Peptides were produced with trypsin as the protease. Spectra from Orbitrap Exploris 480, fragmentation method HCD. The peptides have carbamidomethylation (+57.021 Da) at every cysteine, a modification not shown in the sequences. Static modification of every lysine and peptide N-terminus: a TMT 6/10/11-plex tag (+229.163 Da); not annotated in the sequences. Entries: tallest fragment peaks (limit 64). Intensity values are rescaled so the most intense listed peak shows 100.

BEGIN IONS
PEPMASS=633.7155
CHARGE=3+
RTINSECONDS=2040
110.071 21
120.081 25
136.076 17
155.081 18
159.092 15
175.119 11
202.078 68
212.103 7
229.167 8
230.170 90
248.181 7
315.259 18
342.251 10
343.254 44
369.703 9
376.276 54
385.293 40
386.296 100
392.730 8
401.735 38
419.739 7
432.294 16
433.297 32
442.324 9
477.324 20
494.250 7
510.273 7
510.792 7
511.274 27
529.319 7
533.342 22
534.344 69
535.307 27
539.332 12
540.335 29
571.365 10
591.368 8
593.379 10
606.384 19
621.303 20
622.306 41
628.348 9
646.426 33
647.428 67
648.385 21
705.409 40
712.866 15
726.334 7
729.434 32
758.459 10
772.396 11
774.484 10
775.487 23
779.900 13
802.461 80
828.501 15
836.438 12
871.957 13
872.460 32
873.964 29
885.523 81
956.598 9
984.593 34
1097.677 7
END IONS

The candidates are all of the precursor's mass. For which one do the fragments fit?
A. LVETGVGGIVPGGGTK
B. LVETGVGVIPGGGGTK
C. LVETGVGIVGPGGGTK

The peptide is LVETGVGVIPGGGGTK (B). How many b and y ions match? 11 for A, 16 for B and 14 for C.

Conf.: 99%
Fragment matches:
376.276,y1+ +K
477.324,y2+ +T
534.344,y3+ +G
591.368,y4+ +G
648.385,y5+ +G
705.409,y6+ +G
802.461,y7+ +P
401.735,y7++
343.254,b1+ +L
442.324,b2+ +V
571.365,b3+ +E
729.434,b5+ +TG
828.501,b6+ +V
885.523,b7+ +G
984.593,b8+ +V
1097.677,b9+ +I
392.730,y7-H2O++
315.259,a1+
956.598,a8+
212.103,int(PGG)
230.170,whole tag